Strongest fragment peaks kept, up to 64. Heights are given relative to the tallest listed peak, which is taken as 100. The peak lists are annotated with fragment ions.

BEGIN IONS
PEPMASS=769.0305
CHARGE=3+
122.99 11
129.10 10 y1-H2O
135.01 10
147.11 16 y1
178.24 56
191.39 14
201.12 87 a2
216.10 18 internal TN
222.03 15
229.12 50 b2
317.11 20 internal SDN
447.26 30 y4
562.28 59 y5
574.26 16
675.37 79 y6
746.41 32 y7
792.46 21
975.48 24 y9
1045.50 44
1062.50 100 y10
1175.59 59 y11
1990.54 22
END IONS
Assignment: DLTNENNTEVLSDNAIDSNVK - strong
Formula: C93H153N27O41 | Error: -0.9 ppm | Matched intensity: 74% | Source protein: Uncharacterized protein LOC113492127 isoform X1 (LOC113492127, A0A7E5VAF0) | Location: 1320-1340 | Protein's organism: Trichoplusia ni | Order taken from the database: D1-L2, T3-V10, D13-N14, S18-V20

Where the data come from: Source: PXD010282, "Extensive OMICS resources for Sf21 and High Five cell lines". Species in the dataset: Spodoptera frugiperda and Trichoplusia ni. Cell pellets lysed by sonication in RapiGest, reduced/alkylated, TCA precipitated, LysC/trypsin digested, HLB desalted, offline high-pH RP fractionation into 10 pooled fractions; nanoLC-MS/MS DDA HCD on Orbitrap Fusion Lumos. Experimental condition: strain: High Five; material: cells; extract: tryptic peptides, high pH reversed-phase prefractionated; method: MaxQuant Andromeda peak list, HCD FTMS. Enzyme: trypsin. Multiply charged fragments may be listed at their singly charged m/z, since the data were charge-deconvoluted.